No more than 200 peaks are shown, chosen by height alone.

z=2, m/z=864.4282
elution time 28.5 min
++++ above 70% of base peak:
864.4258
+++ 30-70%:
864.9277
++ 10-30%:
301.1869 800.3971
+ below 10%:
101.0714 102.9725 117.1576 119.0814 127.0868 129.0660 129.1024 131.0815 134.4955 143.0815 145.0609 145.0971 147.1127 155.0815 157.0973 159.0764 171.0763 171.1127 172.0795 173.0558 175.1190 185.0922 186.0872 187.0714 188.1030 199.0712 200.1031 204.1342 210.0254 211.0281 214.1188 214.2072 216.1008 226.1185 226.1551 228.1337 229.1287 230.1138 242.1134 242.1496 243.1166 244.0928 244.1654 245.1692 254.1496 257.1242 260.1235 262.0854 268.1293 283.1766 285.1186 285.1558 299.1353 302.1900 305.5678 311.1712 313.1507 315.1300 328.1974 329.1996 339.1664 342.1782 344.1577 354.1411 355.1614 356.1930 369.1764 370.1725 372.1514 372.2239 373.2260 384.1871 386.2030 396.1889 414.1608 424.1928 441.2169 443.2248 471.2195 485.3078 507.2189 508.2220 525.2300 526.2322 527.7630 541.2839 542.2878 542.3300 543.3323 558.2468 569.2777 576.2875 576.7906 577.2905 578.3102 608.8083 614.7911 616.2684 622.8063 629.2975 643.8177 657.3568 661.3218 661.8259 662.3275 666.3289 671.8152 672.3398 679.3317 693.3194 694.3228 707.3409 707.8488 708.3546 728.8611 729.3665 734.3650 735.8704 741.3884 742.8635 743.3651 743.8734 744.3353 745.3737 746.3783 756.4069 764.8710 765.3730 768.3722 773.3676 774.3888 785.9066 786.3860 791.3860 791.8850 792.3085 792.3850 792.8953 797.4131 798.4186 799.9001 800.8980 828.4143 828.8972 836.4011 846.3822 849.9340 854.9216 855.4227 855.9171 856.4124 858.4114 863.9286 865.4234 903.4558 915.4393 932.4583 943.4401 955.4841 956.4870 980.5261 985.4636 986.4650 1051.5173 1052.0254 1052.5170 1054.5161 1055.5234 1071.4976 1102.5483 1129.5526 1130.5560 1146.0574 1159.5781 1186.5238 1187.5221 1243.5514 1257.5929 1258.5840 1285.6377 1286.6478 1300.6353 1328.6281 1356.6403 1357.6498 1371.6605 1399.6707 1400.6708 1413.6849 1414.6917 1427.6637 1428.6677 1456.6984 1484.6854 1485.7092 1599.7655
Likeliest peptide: GAP(ox)GNRGFP(ox)GQDGLAGPK (likely)
Measured neutral mass: 1726.842 Da
Explained peaks:
a(2)	101.0714
int(GP-CO)	127.0868
b(2)	129.0660
y(1)-H2O	129.1024
int(P(ox)G-CO)	143.0815
int(DG-CO)	145.0609
y(1)	147.1127
int(GP)	155.0815
int(AP(ox)-CO)	157.0973
int(P(ox)G)	171.0763
int(GL)	171.1127
int(P(ox)G) isotope	172.0795
int(DG)	173.0558
int(AP(ox))	185.0922
int(GQ)	186.0872
a(3)	214.1188
int(QD-CO)	216.1008
int(AGP)	226.1185
y(2)-H2O	226.1551
b(3)	242.1134
int(GLA)	242.1496
b(3) isotope	243.1166
int(QD)	244.0928
y(2)	244.1654
y(2) isotope	245.1692
y(3)-H2O	283.1766
int(P(ox)GN)	285.1186
b(4)	299.1353
y(3)	301.1869
y(3) isotope	302.1900
y(4)	372.2239
y(4) isotope	373.2260
int(P(ox)GQD)	414.1608
int(P(ox)GNR)	441.2169
y(5)	485.3078
a(6)	541.2839
y(6)	542.3300
y(6) isotope	543.3323
b(6)	569.2777
y(7)	657.3568
a(8)	745.3737
a(8) isotope	746.3783
b(8)	773.3676
y(16)-NH3++	791.8850
y(16)-NH3++ isotope	792.3850
y(16)-NH3++ 2nd isotope	792.8953
y(16)++	800.3971
y(16)++ isotope	800.8980
parent-H2O++	855.4227
parent-H2O++ isotope	855.9171
parent-H2O++ 2nd isotope	856.4124
parent++	864.4258
parent++ isotope	864.9277
parent++ 2nd isotope	865.4234
a(10)	915.4393
b(10)	943.4401
y(10)	955.4841
y(10) isotope	956.4870
b(11)	1071.4976
y(11)	1102.5483
y(12)	1159.5781
b(12)	1186.5238
b(12) isotope	1187.5221
b(13)	1243.5514
a(14)	1328.6281
b(14)	1356.6403
b(14) isotope	1357.6498
a(15)	1399.6707
a(15) isotope	1400.6708
b(15)	1427.6637
b(15) isotope	1428.6677
a(16)	1456.6984
b(16)	1484.6854
b(16) isotope	1485.7092

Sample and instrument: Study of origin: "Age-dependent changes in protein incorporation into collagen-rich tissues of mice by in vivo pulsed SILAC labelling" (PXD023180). The origin of the sample is Mus musculus. Sample details: treatment: pulsed SILAC heavy lysine diet. For digestion, trypsin was used. Ions fragmented via HCD.